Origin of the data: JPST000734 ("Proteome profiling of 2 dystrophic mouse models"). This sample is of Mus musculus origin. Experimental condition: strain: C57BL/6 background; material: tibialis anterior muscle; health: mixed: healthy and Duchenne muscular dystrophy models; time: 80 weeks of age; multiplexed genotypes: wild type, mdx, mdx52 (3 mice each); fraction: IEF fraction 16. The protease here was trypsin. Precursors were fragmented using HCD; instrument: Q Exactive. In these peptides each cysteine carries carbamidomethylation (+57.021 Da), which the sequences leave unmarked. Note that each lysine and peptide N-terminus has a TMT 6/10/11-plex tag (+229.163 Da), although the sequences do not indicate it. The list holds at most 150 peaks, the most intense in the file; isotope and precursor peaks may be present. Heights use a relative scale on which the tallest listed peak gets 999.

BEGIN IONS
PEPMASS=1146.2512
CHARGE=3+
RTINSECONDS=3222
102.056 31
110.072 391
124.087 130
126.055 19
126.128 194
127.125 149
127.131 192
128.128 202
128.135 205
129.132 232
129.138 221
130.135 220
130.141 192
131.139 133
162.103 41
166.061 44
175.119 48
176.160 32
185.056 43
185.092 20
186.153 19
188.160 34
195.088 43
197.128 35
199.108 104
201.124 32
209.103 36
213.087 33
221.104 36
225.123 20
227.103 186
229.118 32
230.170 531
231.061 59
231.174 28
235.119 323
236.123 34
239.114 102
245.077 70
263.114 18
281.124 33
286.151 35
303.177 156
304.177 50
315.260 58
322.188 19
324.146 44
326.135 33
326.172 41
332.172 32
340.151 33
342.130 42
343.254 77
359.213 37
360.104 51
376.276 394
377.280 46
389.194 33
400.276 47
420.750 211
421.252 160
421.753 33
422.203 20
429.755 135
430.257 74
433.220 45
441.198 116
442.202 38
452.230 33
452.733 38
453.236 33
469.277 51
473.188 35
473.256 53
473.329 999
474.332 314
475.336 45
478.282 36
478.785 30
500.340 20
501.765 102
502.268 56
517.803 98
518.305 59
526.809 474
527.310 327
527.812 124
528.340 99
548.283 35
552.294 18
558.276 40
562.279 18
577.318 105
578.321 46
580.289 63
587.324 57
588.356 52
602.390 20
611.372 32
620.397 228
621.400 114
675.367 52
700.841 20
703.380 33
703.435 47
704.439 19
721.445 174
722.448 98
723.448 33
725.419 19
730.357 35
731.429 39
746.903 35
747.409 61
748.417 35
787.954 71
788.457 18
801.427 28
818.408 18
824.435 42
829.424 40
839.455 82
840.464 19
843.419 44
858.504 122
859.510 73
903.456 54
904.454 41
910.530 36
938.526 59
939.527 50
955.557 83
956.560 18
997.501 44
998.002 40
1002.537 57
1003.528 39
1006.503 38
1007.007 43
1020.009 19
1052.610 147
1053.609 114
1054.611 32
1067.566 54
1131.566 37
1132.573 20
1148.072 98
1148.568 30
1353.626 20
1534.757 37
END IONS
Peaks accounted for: y1 at 376.28; y2 at 473.33; y3 at 620.40; y4 at 721.45; y5 at 858.50; y5²⁺ at 429.76; y6 at 955.56; y6²⁺ at 478.28; y7 at 1052.61; y7²⁺ at 526.81; y11²⁺ at 746.90; b1 at 343.25; b2 at 400.28; b3 at 528.34; b4 at 675.37; b6 at 903.46; b8 at 1131.57; y3-H2O at 602.39; y4-H2O at 703.44; y5-H2O²⁺ at 420.75; y6-NH3 at 938.53; y6-H2O²⁺ at 469.28; y7-H2O²⁺ at 517.80; b4-CH4SO at 611.37; b5-CH4SO at 725.42; b6-CH4SO at 839.46; b8-CH4SO at 1067.57; a1 at 315.26; a3 at 500.34; internal-DP-CO at 185.09; internal-PE-CO at 199.11; internal-VE-CO at 201.12; internal-DP at 213.09; internal-HT-H2O at 221.10; internal-PE at 227.10; internal-VE at 229.12; internal-DD at 231.06; internal-PH at 235.12; internal-HT at 239.11; internal-DE at 245.08; internal-LDP at 326.17; internal-PPH at 332.17; internal-DPE at 342.13; internal-DDE at 360.10; internal-PPHT at 433.22; internal-DPEV at 441.20; internal-ELDD at 473.19; internal-PPHTF at 580.29; immonium E at 102.06; immonium H at 110.07; whole tag at 230.17; reporter at 126.13; reporter at 127.13; reporter at 127.13; reporter at 128.13; reporter at 128.14; reporter at 129.13; reporter at 129.14; reporter at 130.14; reporter at 130.14; reporter at 131.14; whole tag M+1 at 231.17; internal-PH M+1 at 236.12; y1 M+1 at 377.28; y5-H2O²⁺ M+1 at 421.25; y5-H2O²⁺ M+2 at 421.75; y5²⁺ M+1 at 430.26; internal-DPEV M+1 at 442.20; y2 M+1 at 474.33; y2 M+2 at 475.34; y6²⁺ M+1 at 478.79; y7-H2O²⁺ M+1 at 518.31; y7²⁺ M+1 at 527.31; y7²⁺ M+2 at 527.81; y3 M+1 at 621.40; y4-H2O M+1 at 704.44; y4 M+1 at 722.45; y4 M+2 at 723.45; y11²⁺ M+1 at 747.41; b6-CH4SO M+1 at 840.46; y5 M+1 at 859.51; b6 M+1 at 904.45; y6-NH3 M+1 at 939.53; y6 M+1 at 956.56; y7 M+1 at 1053.61; y7 M+2 at 1054.61; b8 M+1 at 1132.57
Possible sequences:
1. IGQM[Oxidation]NNVELDDELLDPEVDPPHTFPK: 99%
Modified residues: oxidation on M4; Chemical formula: C146[13C]8H240N34[15N]2O50S; Explained intensity: 79%; Cleavages seen: 14 of 25; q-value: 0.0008; Source protein: H(+)/Cl(-) exchange transporter 7 (Clcn7, O70496); Organism: Mus musculus